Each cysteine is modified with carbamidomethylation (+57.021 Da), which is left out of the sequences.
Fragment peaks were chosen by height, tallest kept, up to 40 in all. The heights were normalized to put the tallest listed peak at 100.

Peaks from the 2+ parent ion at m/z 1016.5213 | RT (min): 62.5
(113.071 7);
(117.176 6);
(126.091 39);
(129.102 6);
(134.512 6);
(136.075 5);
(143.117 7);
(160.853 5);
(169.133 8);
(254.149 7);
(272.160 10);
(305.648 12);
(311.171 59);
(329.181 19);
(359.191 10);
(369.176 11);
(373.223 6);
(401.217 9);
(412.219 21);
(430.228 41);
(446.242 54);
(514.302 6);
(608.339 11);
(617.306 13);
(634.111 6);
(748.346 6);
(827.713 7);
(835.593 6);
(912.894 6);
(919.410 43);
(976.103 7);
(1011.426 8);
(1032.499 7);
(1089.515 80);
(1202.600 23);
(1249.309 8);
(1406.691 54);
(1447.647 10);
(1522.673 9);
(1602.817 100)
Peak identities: 1602.817 -> y16, 1089.515 -> y11, 311.171 -> b3-H2O, 446.242 -> y4, 1406.691 -> y14, 919.410 -> y9, 430.228 -> b4, 126.091 -> imm. K(ac)-NH3, 1202.600 -> y12, 412.219 -> b4-H2O, 329.181 -> b3, 617.306 -> y6, 608.339 -> b6-H2O, 359.191 -> int(SK[+42.0106]T), 272.160 -> int(K[+42.0106]T), 401.217 -> int(PVGF), 143.117 -> imm. K(ac), 1032.499 -> y10, 254.149 -> int(PVG), 514.302 -> int(PVGFI), 748.346 -> y7, 129.102 -> y1-H2O
Candidate peptides: {"ASK[+42.0106]TPVGFIGLGNMGNPMAK": 0.99}
Modifications: acetylation on K3
Molecular formula: C89H146N24O26S2
Theoretical neutral mass: 2031.0282 Da
Precursor mass error: -0.1 ppm
Taxon: Mus musculus
Precursor neutral mass: 2031.028 Da
Termini: one end was not made by the enzyme

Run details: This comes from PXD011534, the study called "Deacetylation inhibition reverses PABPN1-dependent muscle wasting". The sample material stems from Mus musculus. The sample: genotype: PABPN1 knockdown (shRNA); extract: acetyl-lysine peptide enrichment. The digest was prepared with trypsin. Mass spectrometer used: Q Exactive.